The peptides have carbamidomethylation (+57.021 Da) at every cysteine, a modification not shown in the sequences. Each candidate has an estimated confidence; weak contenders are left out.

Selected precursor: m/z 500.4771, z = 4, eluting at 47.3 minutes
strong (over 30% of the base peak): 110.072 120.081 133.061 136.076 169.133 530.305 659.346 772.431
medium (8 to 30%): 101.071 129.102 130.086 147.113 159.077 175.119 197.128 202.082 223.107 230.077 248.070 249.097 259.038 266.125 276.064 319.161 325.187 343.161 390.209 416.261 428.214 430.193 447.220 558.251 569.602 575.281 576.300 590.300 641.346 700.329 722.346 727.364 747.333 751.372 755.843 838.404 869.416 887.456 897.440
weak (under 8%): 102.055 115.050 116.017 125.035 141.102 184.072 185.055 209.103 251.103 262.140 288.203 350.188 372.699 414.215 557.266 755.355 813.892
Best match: DCPVQHQHQFFQQGDK, firm
PTMs: only the fixed ones; Share of listed intensity explained: 37%; Cleavages seen: 10 of 15; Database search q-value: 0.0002; Neutral mass: 1997.879 Da
Explained peaks:
imm(H): 110.072
imm(F): 120.081
y1: 147.113
y5: 575.281
y12-NH3(2+): 755.843
imm(Q): 101.071
y1-H2O: 129.102
y6: 722.346
y3: 319.161
b2: 276.064
a2: 248.070
y7: 869.416
y4-NH3: 430.193
y1-NH3: 130.086
y5-NH3: 558.251
int PVQHQH: 727.364
y4: 447.220
int PVQHQ: 590.300
int PVQ: 325.187
y11(2+): 700.329
y2: 262.140
y13(2+): 813.892
y12-H2O(2+): 755.355
y5-H2O: 557.266

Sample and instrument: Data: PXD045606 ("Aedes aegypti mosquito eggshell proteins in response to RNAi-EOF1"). Species of origin: Aedes aegypti aegypti. Experimental condition: material: eggshell from mature ovarian follicles; extract: 6 M guanidine hydrochloride extraction, gel band; time: 4 days after blood meal. Protease: trypsin. The instrument was Q Exactive Plus.